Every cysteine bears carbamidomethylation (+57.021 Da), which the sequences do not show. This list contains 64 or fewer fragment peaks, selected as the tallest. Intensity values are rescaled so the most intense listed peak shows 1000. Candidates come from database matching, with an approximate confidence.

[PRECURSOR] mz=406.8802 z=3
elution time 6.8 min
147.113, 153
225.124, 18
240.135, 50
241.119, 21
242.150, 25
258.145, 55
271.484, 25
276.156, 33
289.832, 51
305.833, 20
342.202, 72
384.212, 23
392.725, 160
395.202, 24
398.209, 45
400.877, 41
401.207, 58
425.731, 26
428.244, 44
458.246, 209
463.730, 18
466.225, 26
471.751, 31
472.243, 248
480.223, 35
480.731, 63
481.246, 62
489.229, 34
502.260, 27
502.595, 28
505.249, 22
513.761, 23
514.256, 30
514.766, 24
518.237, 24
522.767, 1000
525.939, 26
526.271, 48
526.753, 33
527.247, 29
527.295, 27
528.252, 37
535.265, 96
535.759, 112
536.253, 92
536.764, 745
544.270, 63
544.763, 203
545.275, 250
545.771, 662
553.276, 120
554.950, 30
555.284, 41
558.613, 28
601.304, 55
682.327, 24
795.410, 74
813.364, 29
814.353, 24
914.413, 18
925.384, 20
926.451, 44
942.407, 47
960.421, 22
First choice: IQREREMEK [99%]
Mods: none; Theoretical neutral mass: 1217.6187 Da; Precursor error: +0.1 ppm; Protein: Nuclear speckle splicing regulatory protein 1 (NSRP1, Q9H0G5); Protein positions: 126-134; Species: Homo sapiens; Stretches of unproven order: R3-E4, E6-M7
Assignments:
ion	m/z
y1	147.113
b2-NH3	225.124
b2	242.150
y2-H2O	258.145
y2	276.156
b5^2+	342.202
b6-NH3^2+	398.209
parent-H2O^3+	400.877
parent-NH3^3+	401.207
b7-NH3^2+	463.730
b7^2+	472.243
y7-NH3^2+	480.731
b4	527.295
b8-NH3^2+	528.252
b8^2+	536.764
y8-H2O^2+	544.270
y8-NH3^2+	544.763
y8^2+	553.276
b6-NH3	795.410
b7-NH3	926.451

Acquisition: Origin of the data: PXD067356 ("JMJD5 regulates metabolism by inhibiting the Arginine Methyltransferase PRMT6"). Organisms in this study: Homo sapiens and Mus musculus. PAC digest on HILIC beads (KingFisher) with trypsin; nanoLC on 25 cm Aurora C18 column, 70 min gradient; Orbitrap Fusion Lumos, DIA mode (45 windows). Sample details: genotype: JMJD5 wild type. The peptides result from digestion with trypsin. Which instrument and fragmentation? Orbitrap Fusion Lumos and HCD.